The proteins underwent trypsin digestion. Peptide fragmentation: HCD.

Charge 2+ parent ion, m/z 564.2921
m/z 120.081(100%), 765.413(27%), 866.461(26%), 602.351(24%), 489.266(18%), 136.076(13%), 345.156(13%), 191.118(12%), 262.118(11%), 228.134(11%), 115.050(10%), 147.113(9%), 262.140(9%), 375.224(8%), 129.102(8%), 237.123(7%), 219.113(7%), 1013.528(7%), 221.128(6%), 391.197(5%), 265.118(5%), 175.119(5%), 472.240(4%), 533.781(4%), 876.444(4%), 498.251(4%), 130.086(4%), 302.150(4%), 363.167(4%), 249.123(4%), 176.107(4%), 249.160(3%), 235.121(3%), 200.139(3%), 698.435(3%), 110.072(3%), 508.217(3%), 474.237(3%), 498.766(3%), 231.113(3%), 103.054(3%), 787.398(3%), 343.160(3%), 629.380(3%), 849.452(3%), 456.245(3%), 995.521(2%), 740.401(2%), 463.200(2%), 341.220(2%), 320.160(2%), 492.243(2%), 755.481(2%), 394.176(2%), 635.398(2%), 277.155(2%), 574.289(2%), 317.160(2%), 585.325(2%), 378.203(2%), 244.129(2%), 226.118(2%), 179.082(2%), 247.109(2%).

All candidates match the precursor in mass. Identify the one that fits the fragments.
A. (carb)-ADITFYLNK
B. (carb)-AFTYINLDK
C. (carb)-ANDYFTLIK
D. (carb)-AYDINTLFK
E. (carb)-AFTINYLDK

Selected: B, (carb)-AFTYINLDK. Matched fragment ions of the b and y series: 4 for A, 11 for B, 3 for C, 3 for D and 9 for E.

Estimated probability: 99%
Explained peaks:
115.050 → b1
120.081 → F immonium
129.102 → y1-18
130.086 → y1-17
136.076 → Y immonium
147.113 → y1
200.139 → int. IN-28
221.128 → int. FT-28
228.134 → int. IN
231.113 → int. FT-18
237.123 → int. TY-28
244.129 → y2-18
247.109 → int. TY-18
249.123 → int. FT
249.160 → int. YI-28
262.118 → b2
262.140 → y2
265.118 → int. TY
277.155 → int. YI
341.220 → int. INL
343.160 → int. NLD
345.156 → b3-18
363.167 → b3
375.224 → y3
378.203 → int. TYI
391.197 → int. YIN
456.245 → int. INLD
472.240 → y4-17
489.266 → y4
492.243 → int. TYIN
508.217 → b4-18
585.325 → y5-17
602.351 → y5
765.413 → y6
866.461 → y7
995.521 → y8-18
1013.528 → y8